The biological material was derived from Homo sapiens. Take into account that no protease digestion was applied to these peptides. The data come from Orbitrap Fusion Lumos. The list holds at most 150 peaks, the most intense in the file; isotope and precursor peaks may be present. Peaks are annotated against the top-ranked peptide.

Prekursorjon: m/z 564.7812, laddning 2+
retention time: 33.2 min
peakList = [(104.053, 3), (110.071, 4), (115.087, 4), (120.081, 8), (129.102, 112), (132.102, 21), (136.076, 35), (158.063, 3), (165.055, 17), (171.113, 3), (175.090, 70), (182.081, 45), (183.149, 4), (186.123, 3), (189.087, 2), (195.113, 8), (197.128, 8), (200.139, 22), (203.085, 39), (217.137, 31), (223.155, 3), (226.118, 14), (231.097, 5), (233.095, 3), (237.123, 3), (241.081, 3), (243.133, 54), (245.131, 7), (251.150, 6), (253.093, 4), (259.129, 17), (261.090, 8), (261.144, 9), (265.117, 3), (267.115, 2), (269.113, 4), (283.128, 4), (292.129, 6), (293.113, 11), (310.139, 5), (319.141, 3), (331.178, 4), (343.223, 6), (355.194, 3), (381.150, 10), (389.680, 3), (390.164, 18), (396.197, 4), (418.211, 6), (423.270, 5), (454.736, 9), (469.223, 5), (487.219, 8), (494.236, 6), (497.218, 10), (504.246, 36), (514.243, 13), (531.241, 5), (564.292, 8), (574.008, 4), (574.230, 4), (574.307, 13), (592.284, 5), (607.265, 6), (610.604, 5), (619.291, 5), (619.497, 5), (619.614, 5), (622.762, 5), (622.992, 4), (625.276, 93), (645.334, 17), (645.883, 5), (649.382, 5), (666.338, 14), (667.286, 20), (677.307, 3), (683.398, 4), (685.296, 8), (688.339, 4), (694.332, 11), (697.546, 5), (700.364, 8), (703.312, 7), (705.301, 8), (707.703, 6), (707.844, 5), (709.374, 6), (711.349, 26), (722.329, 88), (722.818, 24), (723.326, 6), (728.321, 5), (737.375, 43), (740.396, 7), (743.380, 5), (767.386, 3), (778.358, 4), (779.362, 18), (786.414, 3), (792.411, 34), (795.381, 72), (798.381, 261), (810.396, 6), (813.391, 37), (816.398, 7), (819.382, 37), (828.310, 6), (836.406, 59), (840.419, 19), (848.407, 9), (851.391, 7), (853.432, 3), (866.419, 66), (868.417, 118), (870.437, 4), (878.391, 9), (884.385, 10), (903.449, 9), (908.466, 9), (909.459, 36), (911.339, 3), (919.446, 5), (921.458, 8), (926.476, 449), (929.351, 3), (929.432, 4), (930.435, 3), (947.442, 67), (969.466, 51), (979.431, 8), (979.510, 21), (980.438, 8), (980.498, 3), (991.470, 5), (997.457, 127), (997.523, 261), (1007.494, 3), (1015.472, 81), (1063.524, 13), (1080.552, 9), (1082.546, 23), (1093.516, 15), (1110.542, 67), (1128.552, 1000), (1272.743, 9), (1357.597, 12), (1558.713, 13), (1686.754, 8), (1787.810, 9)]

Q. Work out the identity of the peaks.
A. 1128.55 prec, 926.48 y7, 798.38 y6, 997.46 b8, 868.42 b7, 175.09 a2, 243.13 y2-H2O, 969.47 a8, 737.38 b6, 203.09 b2, 136.08 imm. Y, 711.35 y5, 200.14 internal AK, 132.10 y1, 979.51 y8-H2O, 840.42 a7, 574.31 b5, 454.74 y7-H2O++, 908.47 y7-H2O, 261.14 y2, 980.44 b8-NH3, 261.09 internal ME, 851.39 b7-NH3, 418.21 b4, 331.18 b3, 104.05 imm. M, 233.10 internal ME-CO

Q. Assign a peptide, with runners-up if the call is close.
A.
#1 MAKSRYMEL, probability 0.99
Probable co-eluting peptide: MLDHQPPQY (2+, m/z 564.76): 182.08 y1, 245.13 b2, 310.14 y2, 497.22 b4, 504.25 y4, 625.28 b5, 722.33 b6, 819.38 b7, 884.39 y7, 947.44 b8